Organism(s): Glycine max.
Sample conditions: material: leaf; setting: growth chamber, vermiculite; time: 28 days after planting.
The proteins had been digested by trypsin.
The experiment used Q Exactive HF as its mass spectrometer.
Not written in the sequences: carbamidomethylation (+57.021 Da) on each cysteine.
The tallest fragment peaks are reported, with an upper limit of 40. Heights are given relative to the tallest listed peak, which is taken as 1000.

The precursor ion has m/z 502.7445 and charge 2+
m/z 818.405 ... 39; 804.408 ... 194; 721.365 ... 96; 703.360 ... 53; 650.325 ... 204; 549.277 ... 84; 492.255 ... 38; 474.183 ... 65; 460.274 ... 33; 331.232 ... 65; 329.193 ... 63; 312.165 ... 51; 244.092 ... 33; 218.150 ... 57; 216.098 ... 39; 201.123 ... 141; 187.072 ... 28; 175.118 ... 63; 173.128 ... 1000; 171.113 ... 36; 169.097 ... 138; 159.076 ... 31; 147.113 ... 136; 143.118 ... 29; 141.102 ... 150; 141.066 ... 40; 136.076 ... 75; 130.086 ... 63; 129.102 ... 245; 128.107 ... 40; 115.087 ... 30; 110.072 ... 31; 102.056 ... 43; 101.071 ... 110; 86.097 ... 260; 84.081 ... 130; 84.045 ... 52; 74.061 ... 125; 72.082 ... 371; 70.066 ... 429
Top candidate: ADPATGYPGR
Chance of being right: 99%
Modifications: none
Theoretical neutral mass: 1003.4723 Da
Intensity explained: 28%
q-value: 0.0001
Measured neutral mass: 1003.474 Da
Order taken from the database: A1-D2, P8-G9
Fragment assignments: 70.066: Imm-P, 74.061: Imm-T, 136.076: Imm-Y, 159.076: a2, 175.118: y1, 187.072: b2, 312.165: y3-NH3, 329.193: y3, 492.255: y4, 549.277: y5, 650.325: y6, 703.360: y7-H2O, 721.365: y7, 818.405: y8